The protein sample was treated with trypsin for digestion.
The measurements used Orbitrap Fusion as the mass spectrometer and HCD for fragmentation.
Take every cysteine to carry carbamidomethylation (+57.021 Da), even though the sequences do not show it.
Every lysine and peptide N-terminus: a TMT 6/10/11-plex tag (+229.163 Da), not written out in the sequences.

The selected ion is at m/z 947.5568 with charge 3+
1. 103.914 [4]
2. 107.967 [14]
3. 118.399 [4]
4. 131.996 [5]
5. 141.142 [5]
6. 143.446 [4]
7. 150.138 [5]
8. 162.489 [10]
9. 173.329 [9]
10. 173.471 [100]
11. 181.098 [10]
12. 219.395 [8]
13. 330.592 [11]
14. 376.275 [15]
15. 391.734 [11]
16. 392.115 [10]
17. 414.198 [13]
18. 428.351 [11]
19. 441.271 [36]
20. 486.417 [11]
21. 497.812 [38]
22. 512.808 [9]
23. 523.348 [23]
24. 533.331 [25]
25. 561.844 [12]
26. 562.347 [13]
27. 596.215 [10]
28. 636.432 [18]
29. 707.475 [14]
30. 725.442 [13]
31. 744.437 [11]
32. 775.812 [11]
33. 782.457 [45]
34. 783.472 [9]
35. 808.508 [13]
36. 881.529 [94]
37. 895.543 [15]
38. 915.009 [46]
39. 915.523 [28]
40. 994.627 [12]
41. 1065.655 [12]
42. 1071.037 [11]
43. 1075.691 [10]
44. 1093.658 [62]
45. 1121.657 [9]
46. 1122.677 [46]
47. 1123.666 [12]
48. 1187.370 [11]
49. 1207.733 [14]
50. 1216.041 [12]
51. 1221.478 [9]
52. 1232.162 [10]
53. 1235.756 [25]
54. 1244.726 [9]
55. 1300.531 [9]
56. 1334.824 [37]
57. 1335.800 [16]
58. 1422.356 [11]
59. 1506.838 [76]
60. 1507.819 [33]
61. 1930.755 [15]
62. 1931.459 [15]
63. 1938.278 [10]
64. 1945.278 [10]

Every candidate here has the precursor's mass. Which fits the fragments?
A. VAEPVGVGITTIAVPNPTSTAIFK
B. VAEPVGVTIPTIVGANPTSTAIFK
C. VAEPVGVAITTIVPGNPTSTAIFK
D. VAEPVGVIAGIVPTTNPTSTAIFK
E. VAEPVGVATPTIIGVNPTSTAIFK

Option D: VAEPVGVIAGIVPTTNPTSTAIFK.

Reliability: 0.99
Assignments: 376.275 y1, 414.198 PTTN internal, 523.348 y2, 636.432 y3, 707.475 y4, 725.442 b5, 782.457 b6, 808.508 y5, 881.529 b7, 895.543 y6, 915.009 y16-H2O²⁺, 915.523 y16-NH3²⁺, 994.627 b8, 1065.655 b9, 1093.658 y8, 1122.677 b10, 1235.756 b11, 1334.824 b12, 1506.838 y12